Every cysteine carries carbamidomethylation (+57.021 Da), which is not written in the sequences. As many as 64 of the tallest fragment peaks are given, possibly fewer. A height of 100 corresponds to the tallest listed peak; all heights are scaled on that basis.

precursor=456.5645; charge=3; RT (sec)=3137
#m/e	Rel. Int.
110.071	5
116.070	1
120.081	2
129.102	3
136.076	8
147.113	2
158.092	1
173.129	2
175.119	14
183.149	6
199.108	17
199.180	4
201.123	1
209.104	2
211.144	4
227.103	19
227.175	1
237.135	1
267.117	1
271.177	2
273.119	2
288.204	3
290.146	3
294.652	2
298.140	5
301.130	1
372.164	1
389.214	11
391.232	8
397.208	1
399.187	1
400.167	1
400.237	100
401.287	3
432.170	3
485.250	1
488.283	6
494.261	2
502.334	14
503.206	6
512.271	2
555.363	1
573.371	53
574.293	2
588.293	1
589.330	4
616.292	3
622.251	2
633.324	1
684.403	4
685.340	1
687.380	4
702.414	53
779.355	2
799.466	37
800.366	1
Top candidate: MYHAIYTVVDR (confidence 99%)
Elemental formula: C62H94N16O17S
Theoretical neutral mass: 1366.6704 Da
Error: +1.0 ppm
Bonds covered: 8 of 10
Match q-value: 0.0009
Neutral mass: 1366.672 Da
Cleavage: one end was not made by the enzyme
Interpreted peaks: y1 +R 175.119 | y2 +D 290.146 | y3 +V 389.214 | y4 +V 488.283 | y5 +T 589.330 | b3 +MYH 432.170 | b4 +A 503.206 | b5 +I 616.292 | b6 +Y 779.355 | y1-17 158.092 | y2-17 273.119 | a2 267.117 | a5 588.293 | immonium H 110.071 | immonium Y 136.076

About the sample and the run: Enzyme used for proteolysis: trypsin. Acquired on Orbitrap Exploris 480 with HCD.